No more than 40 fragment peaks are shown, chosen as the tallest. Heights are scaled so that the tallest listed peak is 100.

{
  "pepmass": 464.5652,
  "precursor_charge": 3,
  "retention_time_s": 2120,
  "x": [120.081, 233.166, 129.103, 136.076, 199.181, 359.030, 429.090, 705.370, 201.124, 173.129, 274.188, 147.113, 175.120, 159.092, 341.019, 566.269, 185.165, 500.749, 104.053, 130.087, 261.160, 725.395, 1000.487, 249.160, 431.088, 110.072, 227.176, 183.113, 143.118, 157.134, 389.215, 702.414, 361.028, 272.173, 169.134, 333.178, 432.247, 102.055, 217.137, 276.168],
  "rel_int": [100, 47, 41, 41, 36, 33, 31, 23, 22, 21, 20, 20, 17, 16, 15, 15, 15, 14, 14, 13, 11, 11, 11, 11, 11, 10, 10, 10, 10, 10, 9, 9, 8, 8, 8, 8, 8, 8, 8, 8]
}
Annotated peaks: 120.081 is immonium F | 233.166 is a2 | 129.103 is y1-H2O | 147.113 is y1 | 566.269 is y11++ | 500.749 is y10++ | 104.053 is immonium M | 130.087 is y1-NH3 | 261.160 is b2 | 725.395 is y7 | 1000.487 is y10 | 110.072 is immonium H | 333.178 is y3 | 432.247 is y4 | 102.055 is immonium E
Best match: FLMGSMGHVVGEK, 0.99
Precursor error: +0.0 ppm
Intensity explained: 45%
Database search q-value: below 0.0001

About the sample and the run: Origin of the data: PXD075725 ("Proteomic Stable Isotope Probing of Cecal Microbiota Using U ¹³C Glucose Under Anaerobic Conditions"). Experimental condition: organism: mouse cecal microbiota; treatment: 100% U-13C glucose labelling; medium: deoxygenated M9 medium with 0.3 g/L sodium thioglycolate; setting: anaerobic incubation. enzyme=trypsin. Fragmentation by HCD; spectra measured on Orbitrap Fusion Lumos.